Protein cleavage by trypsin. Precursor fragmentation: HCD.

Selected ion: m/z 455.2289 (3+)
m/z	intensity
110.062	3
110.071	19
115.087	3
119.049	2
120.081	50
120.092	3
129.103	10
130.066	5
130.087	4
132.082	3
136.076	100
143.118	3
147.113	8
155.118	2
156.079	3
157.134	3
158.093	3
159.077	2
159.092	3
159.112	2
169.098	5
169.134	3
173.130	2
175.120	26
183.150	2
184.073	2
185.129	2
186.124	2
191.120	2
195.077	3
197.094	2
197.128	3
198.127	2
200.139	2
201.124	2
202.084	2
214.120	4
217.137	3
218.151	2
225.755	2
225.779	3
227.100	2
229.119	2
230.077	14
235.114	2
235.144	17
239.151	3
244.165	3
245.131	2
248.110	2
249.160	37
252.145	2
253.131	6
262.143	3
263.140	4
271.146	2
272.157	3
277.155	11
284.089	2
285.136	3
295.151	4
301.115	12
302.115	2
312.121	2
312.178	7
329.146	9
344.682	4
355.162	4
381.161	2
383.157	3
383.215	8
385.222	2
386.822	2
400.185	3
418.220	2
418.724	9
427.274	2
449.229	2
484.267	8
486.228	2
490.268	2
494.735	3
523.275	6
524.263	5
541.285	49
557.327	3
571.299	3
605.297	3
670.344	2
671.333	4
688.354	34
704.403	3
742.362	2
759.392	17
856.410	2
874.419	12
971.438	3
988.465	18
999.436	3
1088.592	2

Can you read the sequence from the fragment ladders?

At charge 3+, a precursor m/z of 455.2289 gives a neutral mass of 1362.665 Da.

y ladder (C-terminus first), start = water + proton (19.018):
y1 175.120: +156.102 = R
y2 312.178: +137.058 = H
y3 383.215: +71.037 = A
y4 484.267: +101.052 = T
y5 541.285: +57.018 = G
y6 688.354: +147.069 = F
y7 759.392: +71.038 = A
y8 874.419: +115.027 = D
y9 988.465: +114.046 = N
Beyond the last y ion, up to the whole peptide (MH+): 375.21 = a gap of unknown composition

b series (read from the N-terminus; start 1.007, a proton):
b2 277.155: +276.148 = maybe L/I + Y; order not shown
b4 490.268: +213.113 = maybe G + R, or N + V; order not shown
b5 605.297: +115.029 = D

Given the precursor mass, the b ion at 277.155 and the y ion at 988.465 break bonds that are 99.06 apart: V

That gives [gap 276.148]VNDAFGTAHR; these steps do not settle the rest.

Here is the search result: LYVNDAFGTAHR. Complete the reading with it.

LY accounts for the 276.148 gap (calc. 276.147).
The whole peptide comes to 1362.668 Da, against 1362.665 measured.

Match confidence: 0.99
Ion assignments: 110.071 [imm H], 120.081 [imm F], 136.076 [imm Y], 158.093 [y1-17], 159.077 [int GT], 175.120 [y1], 186.124 [int VN-28], 202.084 [int ND-28], 214.120 [int VN], 230.077 [int ND], 235.144 [int YV-28], 249.160 [a2], 262.143 [y5-18^2+], 263.140 [int YV], 271.146 [y5^2+], 277.155 [b2], 295.151 [y2-17], 301.115 [int NDA], 312.178 [y2], 329.146 [int VND], 344.682 [y6^2+], 383.215 [y3], 400.185 [int VNDA], 449.229 [precursor-18^3+], 484.267 [y4], 486.228 [y9-17^2+], 490.268 [b4], 494.735 [y9^2+], 523.275 [y5-18], 524.263 [y5-17], 541.285 [y5], 605.297 [b5], 670.344 [y6-18], 671.333 [y6-17], 688.354 [y6], 742.362 [y7-17], 759.392 [y7], 856.410 [y8-18], 874.419 [y8], 971.438 [y9-17], 988.465 [y9]